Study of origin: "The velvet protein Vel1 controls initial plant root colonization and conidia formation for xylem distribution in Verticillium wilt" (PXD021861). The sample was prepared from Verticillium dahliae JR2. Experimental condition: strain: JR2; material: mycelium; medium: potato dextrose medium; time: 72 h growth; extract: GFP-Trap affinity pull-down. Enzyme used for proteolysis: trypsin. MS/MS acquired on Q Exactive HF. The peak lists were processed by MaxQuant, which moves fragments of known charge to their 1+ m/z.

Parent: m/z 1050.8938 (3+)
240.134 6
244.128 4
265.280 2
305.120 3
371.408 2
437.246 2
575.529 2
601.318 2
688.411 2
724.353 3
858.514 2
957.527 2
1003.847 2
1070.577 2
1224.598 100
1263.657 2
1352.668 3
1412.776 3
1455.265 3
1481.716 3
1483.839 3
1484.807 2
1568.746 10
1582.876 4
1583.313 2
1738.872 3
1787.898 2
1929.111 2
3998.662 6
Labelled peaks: y3+ = 437.246, y6+ = 724.353, y10+ = 1224.598, y11+ = 1352.668, y12+ = 1481.716, y13+ = 1568.746, y15+ = 1738.872, b3+ = 244.128, b15+ = 1412.776, b16+ = 1483.839, b17+ = 1582.876
First choice: AATPDGLGPHAVLLVAVSEKPFQQASEYVR (probable)
Mods: none
Chemical formula: C142H224N38O43
Mass error: +2.7 ppm
Share of listed intensity explained: 75%
Species: Verticillium dahliae